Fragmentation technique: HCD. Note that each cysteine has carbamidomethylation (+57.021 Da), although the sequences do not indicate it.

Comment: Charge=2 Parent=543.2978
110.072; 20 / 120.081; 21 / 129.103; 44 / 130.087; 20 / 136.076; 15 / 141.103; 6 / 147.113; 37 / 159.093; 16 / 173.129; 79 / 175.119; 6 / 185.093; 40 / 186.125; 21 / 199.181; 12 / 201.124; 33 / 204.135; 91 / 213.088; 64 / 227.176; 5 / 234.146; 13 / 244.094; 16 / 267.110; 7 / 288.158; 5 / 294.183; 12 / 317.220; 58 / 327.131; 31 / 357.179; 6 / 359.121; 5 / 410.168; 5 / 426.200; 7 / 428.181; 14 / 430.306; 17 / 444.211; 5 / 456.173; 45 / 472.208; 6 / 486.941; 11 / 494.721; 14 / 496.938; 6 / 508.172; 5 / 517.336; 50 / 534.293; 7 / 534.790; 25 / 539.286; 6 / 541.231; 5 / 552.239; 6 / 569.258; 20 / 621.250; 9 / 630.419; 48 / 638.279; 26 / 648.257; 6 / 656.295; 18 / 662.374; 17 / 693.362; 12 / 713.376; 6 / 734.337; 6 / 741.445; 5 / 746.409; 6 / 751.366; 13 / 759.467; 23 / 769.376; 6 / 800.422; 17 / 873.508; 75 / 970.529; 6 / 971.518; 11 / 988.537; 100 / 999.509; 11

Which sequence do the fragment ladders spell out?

The precursor, m/z 543.2978 with charge state 2+, has neutral mass 1084.581 Da.

y fragments, read from the C-terminus, starting with one water and one proton (19.018):
y1 147.113: +128.095 = K
y2 204.135: +57.022 = G
y3 317.220: +113.085 = L/I
y4 430.306: +113.086 = L/I
y5 517.336: +87.030 = S
y6 630.419: +113.083 = L/I
y7 759.467: +129.048 = E
y8 873.508: +114.041 = N
y9 988.537: +115.029 = D
Remaining mass between the last y ion and MH+: 97.05 = P

b series read N-terminus first; origin at a proton (1.007):
b2 213.088: +212.081 = a mass that would fit D + P
b3 327.131: +114.043 = N
b4 456.173: +129.042 = E
b5 569.258: +113.085 = L/I
b6 656.295: +87.037 = S
b7 769.376: +113.081 = L/I
The last b ion falls 298.20 short of MH+ minus water, which corresponds to a gap (residues unknown)

The match is PDNELSILGK (calculated mass 1084.576 Da). Telling L from I takes more than these masses.

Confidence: high
Labelled peaks:
147.113,y1+
204.135,y2+
317.220,y3+
430.306,y4+
517.336,y5+
630.419,y6+
759.467,y7+
873.508,y8+
988.537,y9+
213.088,b2+
327.131,b3+
456.173,b4+
569.258,b5+
656.295,b6+
769.376,b7+
129.103,y1-H2O+
130.087,y1-NH3+
186.125,y2-H2O+
970.529,y9-H2O+
971.518,y9-NH3+
638.279,b6-H2O+
751.366,b7-H2O+
185.093,a2+
428.181,a4+
534.293,precursor-H2O++
534.790,precursor-NH3++
173.129,internal LS-CO
199.181,internal IL-CO
201.124,internal LS
227.176,internal IL
244.094,internal NE
357.179,internal NEL
359.121,internal DNE
444.211,internal NELS
472.208,internal DNEL